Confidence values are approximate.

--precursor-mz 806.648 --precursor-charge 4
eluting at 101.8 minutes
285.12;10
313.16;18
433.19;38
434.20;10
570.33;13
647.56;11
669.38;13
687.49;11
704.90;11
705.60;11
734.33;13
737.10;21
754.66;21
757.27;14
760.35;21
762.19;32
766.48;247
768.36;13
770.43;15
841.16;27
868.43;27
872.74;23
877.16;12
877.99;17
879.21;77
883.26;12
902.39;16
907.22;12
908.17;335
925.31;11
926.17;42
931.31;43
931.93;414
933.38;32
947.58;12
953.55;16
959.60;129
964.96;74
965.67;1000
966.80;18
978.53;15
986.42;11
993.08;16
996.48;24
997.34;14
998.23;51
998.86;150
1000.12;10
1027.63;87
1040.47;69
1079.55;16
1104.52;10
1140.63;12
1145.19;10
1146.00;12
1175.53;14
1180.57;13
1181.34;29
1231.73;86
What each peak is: 433.19 is y(4) | 434.20 is y(4) iso1 | 760.35 is y(22)^3+ | 868.43 is y(16)^2+ | 908.17 is y(27)^3+ | 996.48 is y(19)^2+ | 998.23 is y(30)^3+ | 1027.63 is y(31)^3+
Best hit: SGSVTASDVAAAKSGAEDLVNTLTAHTVHPSTE
Estimated probability: 99%
Other possibilities: none in contention
Modifications: none
Chemical formula: C134H219N39O53
Calculated monoisotopic mass: 3222.5640 Da
Share of listed intensity explained: 17%
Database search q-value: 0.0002
From protein: Reticulon-like protein 1 (rtn1, P53694)
Location: 12-44
Taxon: Schizosaccharomyces pombe
Neutral mass: 3222.563 Da

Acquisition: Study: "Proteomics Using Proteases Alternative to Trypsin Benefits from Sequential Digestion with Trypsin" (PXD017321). Organism: Schizosaccharomyces pombe OY26. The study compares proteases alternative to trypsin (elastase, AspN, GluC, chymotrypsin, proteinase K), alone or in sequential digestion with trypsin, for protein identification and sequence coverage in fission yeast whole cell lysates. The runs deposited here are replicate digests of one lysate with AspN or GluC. The sample: strain: oy26; material: whole cell lysate; extract: in-gel digest with GluC. Protein cleavage by Glu-C. The instrument in this experiment was LTQ Orbitrap Elite; ions were fragmented by CID. Expect fragment mass errors of up to 0.5 m/z.